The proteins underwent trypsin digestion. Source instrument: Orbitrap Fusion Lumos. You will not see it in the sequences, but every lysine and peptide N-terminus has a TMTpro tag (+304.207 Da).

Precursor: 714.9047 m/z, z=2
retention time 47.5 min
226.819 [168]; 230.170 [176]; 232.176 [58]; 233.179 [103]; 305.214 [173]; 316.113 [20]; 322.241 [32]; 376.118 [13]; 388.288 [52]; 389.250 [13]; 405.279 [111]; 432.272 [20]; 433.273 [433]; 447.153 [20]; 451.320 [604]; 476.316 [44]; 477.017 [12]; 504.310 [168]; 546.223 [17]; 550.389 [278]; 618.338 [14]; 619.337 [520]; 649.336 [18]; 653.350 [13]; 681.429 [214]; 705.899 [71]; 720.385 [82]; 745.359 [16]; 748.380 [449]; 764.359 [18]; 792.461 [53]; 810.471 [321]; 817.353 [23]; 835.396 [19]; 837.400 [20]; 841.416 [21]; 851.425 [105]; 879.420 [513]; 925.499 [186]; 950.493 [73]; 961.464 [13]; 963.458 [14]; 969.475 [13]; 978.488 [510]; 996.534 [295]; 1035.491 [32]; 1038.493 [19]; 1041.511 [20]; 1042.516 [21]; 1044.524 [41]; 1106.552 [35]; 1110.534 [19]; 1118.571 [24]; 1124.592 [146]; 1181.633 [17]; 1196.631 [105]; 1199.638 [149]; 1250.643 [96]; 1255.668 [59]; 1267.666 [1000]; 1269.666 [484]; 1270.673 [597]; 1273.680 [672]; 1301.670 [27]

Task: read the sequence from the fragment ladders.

Since the precursor at m/z 714.9047 has charge 2+, its neutral mass is 1427.795 Da.

y ladder, read from the C-terminal end, beginning with water plus a proton (19.018):
y1 451.320: +432.302 = K(+304.21)
y2 550.389: +99.069 = V
y3 681.429: +131.040 = M
y4 810.471: +129.042 = E
y5 925.499: +115.028 = D
y6 996.534: +71.035 = A
What remains between the final y ion and the whole peptide (MH+)? 432.27 = Q with the terminal +304.21

b series (read from the N-terminus; start 1.007, a proton):
b1 433.273: +432.266 = Q with the terminal +304.21
b2 504.310: +71.037 = A
b3 619.337: +115.027 = D
b4 748.380: +129.043 = E
b5 879.420: +131.040 = M
b6 978.488: +99.068 = V
Last b ion to whole peptide (MH+, less water): 432.30 = K(+304.21)

We match the spectrum to QADEMVK, calculated mass 1427.794 Da.

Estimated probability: 99%
Labelled peaks: 451.320 [y1], 550.389 [y2], 681.429 [y3], 810.471 [y4], 925.499 [y5], 996.534 [y6], 433.273 [b1], 504.310 [b2], 619.337 [b3], 748.380 [b4], 879.420 [b5], 978.488 [b6], 792.461 [y4-18], 961.464 [b6-17], 405.279 [a1], 476.316 [a2], 720.385 [a4], 851.425 [a5], 950.493 [a6], 705.899 [parent-18^2+], 316.113 [internal-ADE], 376.118 [internal-DEM], 447.153 [internal-ADEM], 305.214 [tag ion]